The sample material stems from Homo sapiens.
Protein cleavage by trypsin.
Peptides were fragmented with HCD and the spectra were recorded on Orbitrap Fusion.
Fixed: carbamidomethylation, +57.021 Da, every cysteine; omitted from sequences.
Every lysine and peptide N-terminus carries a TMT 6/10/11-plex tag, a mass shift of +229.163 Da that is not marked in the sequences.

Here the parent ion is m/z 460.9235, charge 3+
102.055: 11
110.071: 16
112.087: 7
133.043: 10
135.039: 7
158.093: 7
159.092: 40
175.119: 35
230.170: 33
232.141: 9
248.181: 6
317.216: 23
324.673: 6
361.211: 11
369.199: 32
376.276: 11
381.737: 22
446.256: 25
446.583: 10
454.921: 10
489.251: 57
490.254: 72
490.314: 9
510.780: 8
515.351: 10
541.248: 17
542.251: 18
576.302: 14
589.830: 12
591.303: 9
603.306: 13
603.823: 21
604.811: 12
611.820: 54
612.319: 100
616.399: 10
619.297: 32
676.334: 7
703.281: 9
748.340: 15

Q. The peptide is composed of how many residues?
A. Length: 7 residues.

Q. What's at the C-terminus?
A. Arginine (R).

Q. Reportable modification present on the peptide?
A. Negative.

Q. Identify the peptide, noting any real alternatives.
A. MEEETKR
Confidence in the match: 99%

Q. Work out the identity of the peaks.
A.
102.06 → immonium E
112.09 → immonium R-NH3
158.09 → y1-NH3
175.12 → y1
230.17 → intact tag
317.22 → y3++
361.21 → b1
381.74 → y4++
446.26 → y5++
454.92 → precursor-H2O+++
490.25 → b2
510.78 → y6++
515.35 → y2-NH3
591.30 → a3
603.82 → b6++
616.40 → y3-NH3
619.30 → b3
748.34 → b4

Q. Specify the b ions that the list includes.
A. b1, b2, b3, b4 and b6.